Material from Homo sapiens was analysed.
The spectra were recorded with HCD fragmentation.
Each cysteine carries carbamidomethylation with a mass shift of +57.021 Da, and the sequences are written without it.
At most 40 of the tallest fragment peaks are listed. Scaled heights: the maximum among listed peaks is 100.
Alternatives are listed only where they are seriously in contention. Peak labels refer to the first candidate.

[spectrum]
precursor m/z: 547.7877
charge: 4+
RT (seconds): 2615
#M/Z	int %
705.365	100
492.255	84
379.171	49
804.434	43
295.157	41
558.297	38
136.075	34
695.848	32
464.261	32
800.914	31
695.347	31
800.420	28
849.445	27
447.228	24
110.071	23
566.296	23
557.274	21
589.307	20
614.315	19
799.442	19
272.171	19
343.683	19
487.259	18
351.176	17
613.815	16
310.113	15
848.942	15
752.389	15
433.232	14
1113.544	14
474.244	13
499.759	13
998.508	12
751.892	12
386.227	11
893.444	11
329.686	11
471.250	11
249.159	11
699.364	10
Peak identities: y(6) (705.365), b(5) (492.255), b(4) (379.171), y(7) (804.434), b(6)++ (295.157), y(5) (558.297), Imm-Y (136.075), y(12)++ M+1 (695.848), a(5) (464.261), y(12)++ (695.347), y(14)++ (800.420), y(15)++ M+1 (849.445), Imm-H (110.071), y(15)+++ (566.296), y(10)++ (557.274), b(6) (589.307), y(11)++ M+1 (614.315), b(8) (799.442), y(2) (272.171), b(7)++ (343.683), y(4) (487.259), a(4) (351.176), y(11)++ (613.815), int DGH (310.113), y(15)++ (848.942), y(13)++ M+1 (752.389), y(10) (1113.544), b(5)-H2O (474.244), y(9)++ (499.759), y(9) (998.508), y(13)++ (751.892), y(8)++ (471.250), int PPLYLD (699.364)
Peptide: PGSHLPPLYLDGHVFASQPR (confident, 99%)
Mods: none
Molecular formula: C101H150N28O27
Calculated mass: 2187.1225 Da
Matched intensity: 89%
Protein match: Protein PRRC2B (PRRC2B, Q5JSZ5)
Protein positions: 1919-1938
Precursor neutral mass: 2187.122 Da
Residues the ladder does not order: P1-H4, S17-Q18, P19-R20